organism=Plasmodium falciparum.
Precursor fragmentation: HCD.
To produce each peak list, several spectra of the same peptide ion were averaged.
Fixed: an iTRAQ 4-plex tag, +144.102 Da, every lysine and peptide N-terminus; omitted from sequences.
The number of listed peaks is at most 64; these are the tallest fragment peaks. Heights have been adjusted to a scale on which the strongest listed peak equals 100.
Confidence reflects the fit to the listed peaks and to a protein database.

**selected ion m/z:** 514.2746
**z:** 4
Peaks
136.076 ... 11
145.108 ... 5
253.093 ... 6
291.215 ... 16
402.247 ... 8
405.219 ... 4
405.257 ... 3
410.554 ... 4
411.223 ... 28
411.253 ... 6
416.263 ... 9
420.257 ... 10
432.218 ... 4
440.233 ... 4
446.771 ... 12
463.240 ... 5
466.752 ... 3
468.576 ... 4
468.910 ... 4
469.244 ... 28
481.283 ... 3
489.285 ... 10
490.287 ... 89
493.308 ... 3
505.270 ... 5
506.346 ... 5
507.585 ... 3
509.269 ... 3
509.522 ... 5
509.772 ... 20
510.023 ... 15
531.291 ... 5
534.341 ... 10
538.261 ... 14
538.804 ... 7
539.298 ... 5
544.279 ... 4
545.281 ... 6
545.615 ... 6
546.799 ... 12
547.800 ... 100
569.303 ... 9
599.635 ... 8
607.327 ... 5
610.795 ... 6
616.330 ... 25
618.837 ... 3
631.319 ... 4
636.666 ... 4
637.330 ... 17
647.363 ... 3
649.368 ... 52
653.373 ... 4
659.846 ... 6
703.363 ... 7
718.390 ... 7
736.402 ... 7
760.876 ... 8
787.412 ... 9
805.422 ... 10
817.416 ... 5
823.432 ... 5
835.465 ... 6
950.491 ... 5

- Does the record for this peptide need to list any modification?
  No, none.

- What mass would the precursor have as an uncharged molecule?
  2053.069 Da, i.e. (m/z − 1.00728) × 4.

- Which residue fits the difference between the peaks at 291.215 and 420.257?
  It works out to 129.042, which fits glutamate (E) (residue mass 129.043).

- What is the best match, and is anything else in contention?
  LYIDSSHDSAKEEK [firm]

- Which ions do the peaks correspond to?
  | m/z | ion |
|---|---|
| 136.076 | imm(Y) |
| 145.108 | intact tag |
| 253.093 | int(HD) |
| 291.215 | y(1) |
| 402.247 | y(2)-H2O |
| 411.223 | y(8) 3+ |
| 411.253 | y(4) 2+ |
| 420.257 | y(2) |
| 440.233 | y(9) 3+ |
| 446.771 | y(5) 2+ |
| 469.244 | y(10) 3+ |
| 481.283 | y(6)-H2O 2+ |
| 490.287 | y(6) 2+ |
| 506.346 | a(3) |
| 507.585 | y(11) 3+ |
| 509.772 | precursor-H2O 4+ |
| 510.023 | precursor-NH3 4+ |
| 531.291 | y(3)-H2O |
| 534.341 | b(3) |
| 538.261 | b(8) 2+ |
| 545.281 | y(12) 3+ |
| 545.615 | b(12) 3+ |
| 547.800 | y(7) 2+ |
| 599.635 | y(13) 3+ |
| 607.327 | y(8)-H2O 2+ |
| 616.330 | y(8) 2+ |
| 649.368 | b(4) |
| 659.846 | y(9) 2+ |
| 703.363 | y(10) 2+ |
| 718.390 | b(5)-H2O |
| 736.402 | b(5) |
| 760.876 | y(11) 2+ |
| 805.422 | b(6)-H2O |
| 817.416 | y(12) 2+ |
| 823.432 | b(6) |